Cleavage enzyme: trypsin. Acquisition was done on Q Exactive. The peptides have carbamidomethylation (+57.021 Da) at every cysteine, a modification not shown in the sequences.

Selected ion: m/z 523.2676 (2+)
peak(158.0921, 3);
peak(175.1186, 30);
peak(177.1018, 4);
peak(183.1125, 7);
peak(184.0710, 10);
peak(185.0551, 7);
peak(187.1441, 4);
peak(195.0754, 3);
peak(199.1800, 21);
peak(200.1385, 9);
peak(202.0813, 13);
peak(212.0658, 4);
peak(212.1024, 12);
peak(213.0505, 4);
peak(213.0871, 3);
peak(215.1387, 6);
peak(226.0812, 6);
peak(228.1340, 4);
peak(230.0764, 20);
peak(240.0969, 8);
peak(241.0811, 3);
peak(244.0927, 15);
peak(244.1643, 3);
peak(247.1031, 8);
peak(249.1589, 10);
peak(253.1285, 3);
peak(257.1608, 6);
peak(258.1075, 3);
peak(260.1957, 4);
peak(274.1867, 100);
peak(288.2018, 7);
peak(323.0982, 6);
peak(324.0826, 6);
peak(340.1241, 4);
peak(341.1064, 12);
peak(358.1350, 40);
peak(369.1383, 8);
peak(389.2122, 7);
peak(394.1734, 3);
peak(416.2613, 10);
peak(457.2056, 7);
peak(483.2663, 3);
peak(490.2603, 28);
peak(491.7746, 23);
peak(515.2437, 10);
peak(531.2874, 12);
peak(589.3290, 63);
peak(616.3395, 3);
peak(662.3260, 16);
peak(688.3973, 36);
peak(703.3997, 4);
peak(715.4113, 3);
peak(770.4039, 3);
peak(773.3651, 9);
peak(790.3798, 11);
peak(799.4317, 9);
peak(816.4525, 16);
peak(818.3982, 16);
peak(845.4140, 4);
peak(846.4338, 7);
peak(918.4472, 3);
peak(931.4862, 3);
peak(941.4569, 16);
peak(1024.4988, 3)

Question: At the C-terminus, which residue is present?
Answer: R (arginine).

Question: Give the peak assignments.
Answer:
175.1186	y1
274.1867	y2
389.2122	y3
490.2603	y4
589.3290	y5
688.3973	y6
816.4525	y7
931.4862	y8
230.0764	b2
358.1350	b3
457.2056	b4
158.0921	y1-NH3
257.1608	y2-NH3
799.4317	y7-NH3
212.0658	b2-H2O
213.0505	b2-NH3
340.1241	b3-H2O
341.1064	b3-NH3
202.0813	a2
200.1385	internal QV-CO
228.1340	internal QV
244.0927	internal DQ

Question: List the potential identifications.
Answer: NDQVVTDVR (99%)

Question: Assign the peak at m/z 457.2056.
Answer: The signal at m/z 457.2056 is annotated b4: the first 4 residues (NDQV), charge 1+.

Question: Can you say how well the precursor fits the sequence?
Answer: Referenced to the computed m/z of 523.2673, the error is +0.6 ppm.